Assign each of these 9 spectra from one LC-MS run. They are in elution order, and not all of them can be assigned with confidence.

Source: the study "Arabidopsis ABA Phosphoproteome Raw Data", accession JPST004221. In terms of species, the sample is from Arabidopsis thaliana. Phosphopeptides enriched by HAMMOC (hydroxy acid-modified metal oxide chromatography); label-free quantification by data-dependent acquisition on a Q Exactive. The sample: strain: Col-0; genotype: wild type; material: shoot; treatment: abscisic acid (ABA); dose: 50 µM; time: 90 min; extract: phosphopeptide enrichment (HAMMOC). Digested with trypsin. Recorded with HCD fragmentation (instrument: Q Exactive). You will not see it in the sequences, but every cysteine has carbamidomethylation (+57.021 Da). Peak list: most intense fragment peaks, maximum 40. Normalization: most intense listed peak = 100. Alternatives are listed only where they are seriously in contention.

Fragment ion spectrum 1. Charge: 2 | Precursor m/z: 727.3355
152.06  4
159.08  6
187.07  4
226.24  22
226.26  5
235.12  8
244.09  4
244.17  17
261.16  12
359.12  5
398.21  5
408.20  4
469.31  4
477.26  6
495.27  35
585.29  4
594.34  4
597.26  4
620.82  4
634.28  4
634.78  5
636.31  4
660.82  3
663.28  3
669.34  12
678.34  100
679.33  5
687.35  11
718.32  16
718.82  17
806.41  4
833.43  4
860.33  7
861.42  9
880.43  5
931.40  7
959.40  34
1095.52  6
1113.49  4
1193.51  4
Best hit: S(+79.97)RSTSNFVPHGGK
Match confidence: unlikely, 25%
Also possible: SRS(+79.97)TSNFVPHGGK - unlikely, 25%; SRSTS(+79.97)NFVPHGGK - unlikely, 25%; SRST(+79.97)SNFVPHGGK - unlikely, 10%
These differ only in where the modification sits.
What each peak is (first sequence):
- internal-PH, 235.12
- y3, 261.16
- y4, 398.21
- y5, 495.27
- y6, 594.34
- b10^2, 597.26
- prec-H3PO4^2, 678.34
- prec-H2O^2, 718.32
- prec-NH3^2, 718.82
- b7, 860.33
- b8-H3PO4, 861.42
- a8, 931.40
- b8, 959.40
- b10, 1193.51

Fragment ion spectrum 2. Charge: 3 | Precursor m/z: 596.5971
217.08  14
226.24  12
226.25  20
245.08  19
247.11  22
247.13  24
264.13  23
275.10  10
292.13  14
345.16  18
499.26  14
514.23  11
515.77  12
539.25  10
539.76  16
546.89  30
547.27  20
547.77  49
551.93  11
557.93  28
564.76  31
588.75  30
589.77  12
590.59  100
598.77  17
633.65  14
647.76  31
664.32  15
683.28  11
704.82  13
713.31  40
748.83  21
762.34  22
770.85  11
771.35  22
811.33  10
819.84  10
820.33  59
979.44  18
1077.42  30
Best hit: QYAPPKEEKTS(+79.97)DSDL
Match confidence: unlikely, 25%
Also possible: QYAPPKEEKTSDS(+79.97)DL - unlikely, 20%; QYAPPKEEKT(+79.97)SDSDL - unlikely, 10%
These differ only in where the modification sits.
What each peak is (first sequence):
- y2, 247.13
- a2, 264.13
- b2-NH3, 275.10
- b2, 292.13
- b3-H2O, 345.16
- b5-H2O, 539.25
- prec-H2O^3, 590.59
- y12-H3PO4^2, 664.32
- y12^2, 713.31
- y13^2, 748.83
- b13-H2O^2, 762.34
- b14-H2O^2, 819.84
- b14-NH3^2, 820.33

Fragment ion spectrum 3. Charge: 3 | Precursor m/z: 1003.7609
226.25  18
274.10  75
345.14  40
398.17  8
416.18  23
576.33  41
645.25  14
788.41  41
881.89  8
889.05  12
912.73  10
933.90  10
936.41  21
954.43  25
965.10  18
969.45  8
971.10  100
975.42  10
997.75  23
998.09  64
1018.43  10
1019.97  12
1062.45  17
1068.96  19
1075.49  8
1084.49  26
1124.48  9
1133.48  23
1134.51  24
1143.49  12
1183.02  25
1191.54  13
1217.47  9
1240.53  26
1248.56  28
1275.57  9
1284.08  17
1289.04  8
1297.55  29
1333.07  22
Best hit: SDAAANDVETSGEHNRPDTSS(+79.97)PDWSKR
Match confidence: probable, 85%
Also possible: SDAAANDVETSGEHNRPDT(+79.97)SSPDWSKR - unlikely, 5%
These differ only in where the modification sits.
PTMs: phosphorylation on S21
Monoisotopic mass: 3008.2534 Da
Mass error: +2.5 ppm
Share of listed intensity explained: 88%
Bonds covered: 13 of 26
Stretches of unproven order: S1-D2, S11-E13, H14-D18, T19-S21, P22-D23, W24-R27
What each peak is (first sequence):
- b3, 274.10
- b4, 345.14
- b5-H2O, 398.17
- b5, 416.18
- y4, 576.33
- b7, 645.25
- y6, 788.41
- y14^2, 881.89
- y24^3, 912.73
- b18^2, 933.90
- y25^3, 936.41
- y17-H3PO4^2, 969.45
- prec-H3PO4^3, 971.10
- b19-H2O^2, 975.42
- prec-H2O^3, 997.75
- prec-NH3^3, 998.09
- y17^2, 1018.43
- y18-H3PO4^2, 1019.97
- b21-H3PO4^2, 1062.45
- y18^2, 1068.96
- y19-H3PO4^2, 1084.49
- y19-H2O^2, 1124.48
- y19^2, 1133.48
- y9, 1143.49
- y20^2, 1183.02
- y21-H3PO4^2, 1191.54
- b23^2, 1217.47
- y21^2, 1240.53
- y22-H3PO4^2, 1248.56
- y23-H3PO4^2, 1284.08
- y22-NH3^2, 1289.04
- y22^2, 1297.55
- y23^2, 1333.07

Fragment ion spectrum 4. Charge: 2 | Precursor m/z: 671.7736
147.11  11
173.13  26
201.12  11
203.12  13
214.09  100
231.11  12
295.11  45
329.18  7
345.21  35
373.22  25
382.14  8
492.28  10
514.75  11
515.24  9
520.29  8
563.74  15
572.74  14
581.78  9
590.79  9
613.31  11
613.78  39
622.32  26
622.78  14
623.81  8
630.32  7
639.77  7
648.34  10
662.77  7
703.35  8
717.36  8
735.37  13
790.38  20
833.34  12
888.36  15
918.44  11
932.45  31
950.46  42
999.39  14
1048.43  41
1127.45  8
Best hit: FM(+15.99)SQSS(+79.97)SFPTK
Match confidence: possible, 45%
Also possible: FM(+15.99)SQSSS(+79.97)FPTK - unlikely, 35%; FM(+15.99)SQS(+79.97)SSFPTK - unlikely, 20%
These differ only in where the modification sits.
What each peak is (first sequence):
- y1, 147.11
- b2-CH4SO, 231.11
- b2, 295.11
- y3, 345.21
- b3, 382.14
- y4, 492.28
- prec-H3PO4^2, 622.78
- prec-CH4SO^2, 639.77
- y6-H3PO4, 648.34
- prec-H2O^2, 662.77
- y7-H3PO4, 735.37
- y7, 833.34
- y9-H3PO4, 950.46
- y9, 1048.43

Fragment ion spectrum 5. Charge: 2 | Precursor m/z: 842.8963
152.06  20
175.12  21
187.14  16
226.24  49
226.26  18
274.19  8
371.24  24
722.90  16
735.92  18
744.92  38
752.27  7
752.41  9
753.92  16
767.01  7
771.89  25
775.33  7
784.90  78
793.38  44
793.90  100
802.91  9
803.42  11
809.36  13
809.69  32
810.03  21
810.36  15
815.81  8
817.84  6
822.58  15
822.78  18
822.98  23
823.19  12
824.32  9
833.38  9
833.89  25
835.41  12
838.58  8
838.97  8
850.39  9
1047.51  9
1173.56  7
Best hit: ATTPVGRS(+79.97)PVTS(+79.97)PVR
Match confidence: possible, 50%
Also possible: AT(+79.97)TPVGRSPVTS(+79.97)PVR - unlikely, 20%; ATT(+79.97)PVGRSPVTS(+79.97)PVR - unlikely, 10%; ATTPVGRS(+79.97)PVT(+79.97)SPVR - unlikely, 5%
These differ only in where the modification sits.
What each peak is (first sequence):
- y1, 175.12
- y2, 274.19
- y3, 371.24
- b8-H3PO4, 752.41
- prec-H3PO4^2, 793.90
- prec-H2O^2, 833.89
- y7, 835.41
- b8, 850.39

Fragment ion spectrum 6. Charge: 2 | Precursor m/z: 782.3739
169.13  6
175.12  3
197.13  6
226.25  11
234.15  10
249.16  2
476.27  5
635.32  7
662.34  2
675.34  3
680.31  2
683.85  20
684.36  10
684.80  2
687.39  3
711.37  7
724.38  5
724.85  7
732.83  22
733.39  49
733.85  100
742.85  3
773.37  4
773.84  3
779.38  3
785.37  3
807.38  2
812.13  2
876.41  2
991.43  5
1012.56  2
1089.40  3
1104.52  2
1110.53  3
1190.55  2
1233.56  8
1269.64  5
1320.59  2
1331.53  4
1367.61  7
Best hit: VPPCPLDVSTS(+79.97)RR
Match confidence: possible, 45%
Also possible: VPPCPLDVS(+79.97)TSRR - unlikely, 30%; VPPCPLDVST(+79.97)SRR - unlikely, 15%
These differ only in where the modification sits.
What each peak is (first sequence):
- a2, 169.13
- y1, 175.12
- b2, 197.13
- y11-H3PO4^2, 635.32
- internal-PPCPLD, 680.31
- y12-H3PO4^2, 683.85
- y6-H3PO4, 687.39
- y12^2, 732.83
- prec-H3PO4^2, 733.39
- prec-H2O^2, 773.37
- b7, 779.38
- y6, 785.37
- y9-H3PO4, 1012.56
- y9, 1110.53
- y11-H3PO4, 1269.64
- y11, 1367.61

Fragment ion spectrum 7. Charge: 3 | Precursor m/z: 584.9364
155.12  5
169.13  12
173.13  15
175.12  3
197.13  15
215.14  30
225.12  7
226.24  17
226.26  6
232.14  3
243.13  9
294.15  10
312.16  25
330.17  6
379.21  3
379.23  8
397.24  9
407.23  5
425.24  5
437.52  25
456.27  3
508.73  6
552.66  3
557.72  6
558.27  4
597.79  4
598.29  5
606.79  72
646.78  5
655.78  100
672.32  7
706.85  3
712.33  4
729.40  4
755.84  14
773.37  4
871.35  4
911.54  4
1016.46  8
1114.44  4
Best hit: ELSIPVDQTS(+79.97)HSFGR
Match confidence: possible, 50%
Also possible: ELSIPVDQTSHS(+79.97)FGR - possible, 45%
These differ only in where the modification sits.
What each peak is (first sequence):
- internal-PV-CO, 169.13
- y1, 175.12
- internal-PV, 197.13
- a2, 215.14
- b2-H2O, 225.12
- y2, 232.14
- b2, 243.13
- b3-H2O, 312.16
- b3, 330.17
- y3, 379.21
- internal-SIPV, 397.24
- b4-H2O, 425.24
- y9-H3PO4^2, 508.73
- y9^2, 557.72
- y10-H3PO4^2, 558.27
- y11-H3PO4^2, 606.79
- y11-H2O^2, 646.78
- y11^2, 655.78
- y6-H3PO4, 672.32
- y13-H3PO4^2, 706.85
- y12^2, 712.33
- y13^2, 755.84
- y7-H3PO4, 773.37
- y7, 871.35
- y9-H3PO4, 1016.46
- y9, 1114.44

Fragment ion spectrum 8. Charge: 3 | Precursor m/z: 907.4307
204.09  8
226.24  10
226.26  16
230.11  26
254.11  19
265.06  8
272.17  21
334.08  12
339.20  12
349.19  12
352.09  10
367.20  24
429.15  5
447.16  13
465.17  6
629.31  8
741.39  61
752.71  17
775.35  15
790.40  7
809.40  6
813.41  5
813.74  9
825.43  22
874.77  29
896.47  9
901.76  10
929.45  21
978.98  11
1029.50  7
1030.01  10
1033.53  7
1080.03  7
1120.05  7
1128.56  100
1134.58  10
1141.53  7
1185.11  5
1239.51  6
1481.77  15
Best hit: S(+79.97)PSLPTTVSSSDPHLTHAPVPMEPR
Match confidence: confident, 98%
PTMs: phosphorylation on S1
Monoisotopic mass: 2719.2677 Da
Mass error: +1.0 ppm
Share of listed intensity explained: 77%
Bonds covered: 14 of 24
Stretches of unproven order: S1-P2, S9-D12, P13-L15, P19-V20, P21-E23, P24-R25
What each peak is:
- b3-H3PO4, 254.11
- b2, 265.06
- y2, 272.17
- b3-H2O, 334.08
- b3, 352.09
- b4-H3PO4, 367.20
- b4-H2O, 447.16
- b4, 465.17
- y5, 629.31
- y13^2, 741.39
- y22^3, 790.40
- y7, 825.43
- prec-H3PO4^3, 874.77
- y8, 896.47
- prec-NH3^3, 901.76
- y17^2, 929.45
- y18^2, 978.98
- y19^2, 1029.50
- y19^2 iso1, 1030.01
- y9, 1033.53
- y20^2, 1080.03
- y21-NH3^2, 1120.05
- y21^2, 1128.56
- y10, 1134.58
- b12-H3PO4, 1141.53
- y22^2, 1185.11
- b12, 1239.51
- y13, 1481.77

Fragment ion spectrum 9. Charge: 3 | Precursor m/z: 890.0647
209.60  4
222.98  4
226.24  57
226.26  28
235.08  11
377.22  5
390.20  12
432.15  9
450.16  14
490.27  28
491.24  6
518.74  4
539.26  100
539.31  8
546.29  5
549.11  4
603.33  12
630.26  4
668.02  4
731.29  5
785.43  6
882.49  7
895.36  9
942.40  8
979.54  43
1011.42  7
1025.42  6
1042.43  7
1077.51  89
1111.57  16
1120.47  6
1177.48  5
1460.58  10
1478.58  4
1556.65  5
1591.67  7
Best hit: SM(+15.99)SQPNSFFSFDSLPPLS(+79.97)PSPFR
Match confidence: probable, 85%
PTMs: oxidation on M2 and phosphorylation on S18
Monoisotopic mass: 2667.1717 Da
Mass error: +0.2 ppm
Share of listed intensity explained: 64%
Bonds covered: 7 of 22
Stretches of unproven order: S1-M2, S3-Q4, P5-F8, S10-S13, P15-S18, P19-R23
What each peak is:
- b2, 235.08
- b4-H2O, 432.15
- b4, 450.16
- y9-H3PO4^2, 490.27
- y9^2, 539.26
- y5, 603.33
- y7-H3PO4, 785.43
- y8-H3PO4, 882.49
- b8, 895.36
- y9-H3PO4, 979.54
- b9, 1042.43
- y9, 1077.51
- b13-H2O, 1460.58
- b13, 1478.58
- b14, 1591.67